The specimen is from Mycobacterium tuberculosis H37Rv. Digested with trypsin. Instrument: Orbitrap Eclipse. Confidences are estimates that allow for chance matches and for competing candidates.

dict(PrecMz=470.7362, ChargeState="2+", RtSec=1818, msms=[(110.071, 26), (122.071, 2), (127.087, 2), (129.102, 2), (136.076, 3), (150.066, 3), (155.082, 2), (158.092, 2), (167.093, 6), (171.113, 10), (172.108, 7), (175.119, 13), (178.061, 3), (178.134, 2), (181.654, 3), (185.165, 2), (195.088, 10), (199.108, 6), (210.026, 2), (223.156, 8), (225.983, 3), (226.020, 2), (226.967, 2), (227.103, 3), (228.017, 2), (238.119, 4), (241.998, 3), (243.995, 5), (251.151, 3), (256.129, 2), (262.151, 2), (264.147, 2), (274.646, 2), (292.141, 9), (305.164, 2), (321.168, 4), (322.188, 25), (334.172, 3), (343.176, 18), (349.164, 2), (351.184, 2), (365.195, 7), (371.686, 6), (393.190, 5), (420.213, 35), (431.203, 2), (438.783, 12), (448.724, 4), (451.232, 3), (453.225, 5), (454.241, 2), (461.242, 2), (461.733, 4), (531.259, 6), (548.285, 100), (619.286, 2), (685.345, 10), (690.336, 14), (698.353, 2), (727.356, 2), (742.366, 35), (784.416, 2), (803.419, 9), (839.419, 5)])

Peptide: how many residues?
A total of 8 residues.

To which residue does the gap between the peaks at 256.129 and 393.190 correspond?
The gap comes to 137.061. The residue that fits is histidine (H), residue mass 137.059.

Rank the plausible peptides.
1) TPGHPEFR 99%

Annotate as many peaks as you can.
548.285 y(4)+; 742.366 y(6)+; 420.213 y(7)++; 110.071 immonium H; 322.188 y(2)+; 343.176 y(5)++; 175.119 y(1)+; 685.345 y(5)+; 195.088 internal-GH; 171.113 a(2)+; 292.141 internal-PGH; 365.195 a(4)+; 167.093 internal-GH-CO; 371.686 y(6)++; 199.108 b(2)+; 531.259 y(4)-NH3+; 393.190 b(4)+; 839.419 y(7)+; 238.119 b(3)-H2O+; 461.733 precursor-H2O++; 334.172 y(5)-H2O++; 451.232 y(3)+; 227.103 internal-PE; 158.092 y(1)-NH3+; 155.082 internal-PG; 619.286 b(6)+; 256.129 b(3)+; 274.646 y(4)++; 127.087 internal-PG-CO; 305.164 y(2)-NH3+